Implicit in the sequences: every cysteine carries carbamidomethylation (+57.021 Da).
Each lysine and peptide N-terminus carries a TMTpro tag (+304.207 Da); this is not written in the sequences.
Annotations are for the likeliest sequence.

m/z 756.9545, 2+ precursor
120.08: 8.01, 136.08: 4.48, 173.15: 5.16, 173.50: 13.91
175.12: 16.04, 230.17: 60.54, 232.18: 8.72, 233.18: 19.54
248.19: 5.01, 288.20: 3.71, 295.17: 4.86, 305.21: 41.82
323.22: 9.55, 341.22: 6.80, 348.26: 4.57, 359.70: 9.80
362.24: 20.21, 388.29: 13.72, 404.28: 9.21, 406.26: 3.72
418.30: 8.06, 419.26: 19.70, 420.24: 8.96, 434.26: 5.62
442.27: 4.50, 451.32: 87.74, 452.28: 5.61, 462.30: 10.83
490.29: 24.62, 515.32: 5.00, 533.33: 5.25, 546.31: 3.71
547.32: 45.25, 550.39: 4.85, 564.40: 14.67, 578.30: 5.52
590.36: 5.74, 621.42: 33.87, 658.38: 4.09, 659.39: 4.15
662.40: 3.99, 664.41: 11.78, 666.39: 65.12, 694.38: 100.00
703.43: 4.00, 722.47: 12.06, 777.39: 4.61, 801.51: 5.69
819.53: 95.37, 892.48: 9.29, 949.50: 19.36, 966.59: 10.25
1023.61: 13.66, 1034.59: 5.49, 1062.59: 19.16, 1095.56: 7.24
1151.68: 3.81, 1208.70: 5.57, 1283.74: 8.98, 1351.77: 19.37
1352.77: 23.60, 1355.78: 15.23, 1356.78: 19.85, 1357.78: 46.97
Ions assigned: y1 (451.32) | y2 (564.40) | y3 (621.42) | y4 (722.47) | y5 (819.53) | y6 (966.59) | y7 (1023.61) | y9 (1151.68) | b1 (362.24) | b2 (419.26) | b3 (490.29) | b4 (547.32) | b5 (694.38) | b7 (892.48) | b8 (949.50) | b9 (1062.59) | y5-H2O (801.51) | a3 (462.30) | a5 (666.39) | a9 (1034.59) | immonium F (120.08) | tag ion (305.21)
Match: GGAGFPTGLK
Confidence: 0.99
Close rivals: none found
Precursor error: -0.8 ppm; Share of listed intensity explained: 60%; Measured neutral mass: 1511.894 Da; Order not shown by the fragments: none

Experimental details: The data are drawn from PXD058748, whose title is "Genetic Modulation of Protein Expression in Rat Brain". Sample from Rattus norvegicus. Sample conditions: material: whole brain. enzyme=trypsin. Which instrument and fragmentation? Orbitrap Fusion and HCD.